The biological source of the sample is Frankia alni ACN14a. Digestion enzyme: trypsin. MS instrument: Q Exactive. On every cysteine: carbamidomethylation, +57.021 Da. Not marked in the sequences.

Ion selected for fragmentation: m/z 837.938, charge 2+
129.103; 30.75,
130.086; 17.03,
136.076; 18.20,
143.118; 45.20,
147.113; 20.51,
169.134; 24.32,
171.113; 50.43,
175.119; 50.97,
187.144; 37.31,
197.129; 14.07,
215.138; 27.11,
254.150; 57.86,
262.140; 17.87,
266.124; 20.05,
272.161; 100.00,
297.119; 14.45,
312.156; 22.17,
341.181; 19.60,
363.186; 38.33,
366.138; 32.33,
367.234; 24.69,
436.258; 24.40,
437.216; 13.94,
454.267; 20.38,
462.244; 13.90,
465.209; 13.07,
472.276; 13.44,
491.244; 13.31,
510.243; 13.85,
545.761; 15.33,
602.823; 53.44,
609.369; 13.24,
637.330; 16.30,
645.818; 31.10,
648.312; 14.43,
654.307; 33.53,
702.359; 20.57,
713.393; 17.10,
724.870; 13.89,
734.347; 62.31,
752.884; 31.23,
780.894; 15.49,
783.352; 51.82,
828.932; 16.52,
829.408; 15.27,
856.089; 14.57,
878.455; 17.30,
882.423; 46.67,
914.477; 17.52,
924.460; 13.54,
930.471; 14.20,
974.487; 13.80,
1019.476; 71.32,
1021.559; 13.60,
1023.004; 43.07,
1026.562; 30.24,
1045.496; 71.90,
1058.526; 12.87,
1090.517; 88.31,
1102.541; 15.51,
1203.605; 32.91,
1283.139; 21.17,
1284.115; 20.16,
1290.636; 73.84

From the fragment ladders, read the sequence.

The precursor ion (m/z 837.938, charge 2+) has a neutral mass of 1673.861 Da.

The y ions, taken from the C-terminus, build up from water plus a proton (19.018):
y1 147.113: +128.095 = K
y2 262.140: +115.027 = D
y3 363.186: +101.046 = T
y4 491.244: +128.058 = Q
y5 654.307: +163.063 = Y
y6 783.352: +129.045 = E
y7 882.423: +99.071 = V
y8 1019.476: +137.053 = H
y9 1090.517: +71.041 = A
y10 1203.605: +113.088 = L/I
y11 1290.636: +87.031 = S
Intact peptide (MH+) less the final y ion: 384.23 = residues left unassigned

b ions in order from the N-terminus, measured from a proton (1.007):
b2 171.113: +170.106 = possibly A + V, or G + L/I (order not shown)
b3 272.161: +101.048 = T
b5 472.276: +200.115 = possibly L/I + S, or T + V (order not shown)
b? 1021.559: +549.283 = residues left unassigned

Across the two ladders, b 272.161 to the complement of y 1290.636: 113.08 = L/I

Partial sequence: [170.106 Da]TLSLAHVEYQTDK. Read L as L or I.

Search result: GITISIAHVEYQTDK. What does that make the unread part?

- GI: calculated 170.106, observed 170.106
Calculated mass 1673.862 Da; observed 1673.861 Da.

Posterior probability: 0.99
Peak annotations:
129.10: y(1)-H2O
130.09: y(1)-NH3
136.08: imm(Y)
143.12: a(2)
147.11: y(1)
171.11: b(2)
187.14: IT-CO internal
197.13: IT-H2O internal
215.14: IT internal
254.15: b(3)-H2O
262.14: y(2)
272.16: b(3)
363.19: y(3)
367.23: b(4)-H2O
437.22: AHVE internal
454.27: b(5)-H2O
472.28: b(5)
491.24: y(4)
510.24: y(8)++
545.76: y(9)++
645.82: y(11)++
654.31: y(5)
702.36: y(12)++
752.88: y(13)++
783.35: y(6)
828.93: prec-H2O++
882.42: y(7)
1019.48: y(8)
1021.56: b(10)
1090.52: y(9)
1203.61: y(10)
1290.64: y(11)